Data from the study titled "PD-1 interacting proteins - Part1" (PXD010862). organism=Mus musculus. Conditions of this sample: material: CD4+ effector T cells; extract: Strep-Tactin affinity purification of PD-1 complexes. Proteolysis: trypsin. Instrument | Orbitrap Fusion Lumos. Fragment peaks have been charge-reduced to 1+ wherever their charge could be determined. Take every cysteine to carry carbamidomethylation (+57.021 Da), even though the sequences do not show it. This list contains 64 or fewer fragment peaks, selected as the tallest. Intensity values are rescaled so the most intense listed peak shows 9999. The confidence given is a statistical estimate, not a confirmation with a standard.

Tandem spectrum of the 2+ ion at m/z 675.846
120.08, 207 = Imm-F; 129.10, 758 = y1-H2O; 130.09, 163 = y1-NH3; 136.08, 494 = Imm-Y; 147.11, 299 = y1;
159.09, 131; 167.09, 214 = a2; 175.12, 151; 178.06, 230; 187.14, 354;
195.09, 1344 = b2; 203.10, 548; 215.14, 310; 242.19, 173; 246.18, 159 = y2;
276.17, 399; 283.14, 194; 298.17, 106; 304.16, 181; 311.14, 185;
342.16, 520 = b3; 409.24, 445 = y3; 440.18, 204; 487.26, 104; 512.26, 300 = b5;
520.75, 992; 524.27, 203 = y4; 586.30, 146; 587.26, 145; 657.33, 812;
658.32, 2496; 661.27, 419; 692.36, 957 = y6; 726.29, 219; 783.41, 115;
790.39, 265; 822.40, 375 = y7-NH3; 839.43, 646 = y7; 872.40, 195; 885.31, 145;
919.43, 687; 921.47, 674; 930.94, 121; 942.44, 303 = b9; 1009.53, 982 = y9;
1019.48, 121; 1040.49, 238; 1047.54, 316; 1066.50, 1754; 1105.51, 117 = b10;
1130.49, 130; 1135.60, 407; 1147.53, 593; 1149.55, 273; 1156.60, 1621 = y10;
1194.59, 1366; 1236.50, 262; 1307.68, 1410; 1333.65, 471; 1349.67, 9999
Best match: GHFGLFPAN(+0.98)YVK
Probability: 99%
Competing matches: -
Modified residues: deamidation on N9; Share of listed intensity explained: 26%; Bonds covered: 8 of 11; Source protein: Hematopoietic lineage cell-specific protein (Hcls1, P49710); Position in protein: 473-484; Organism: Mus musculus; Order taken from the database: G1-H2, G4-L5, P7-A8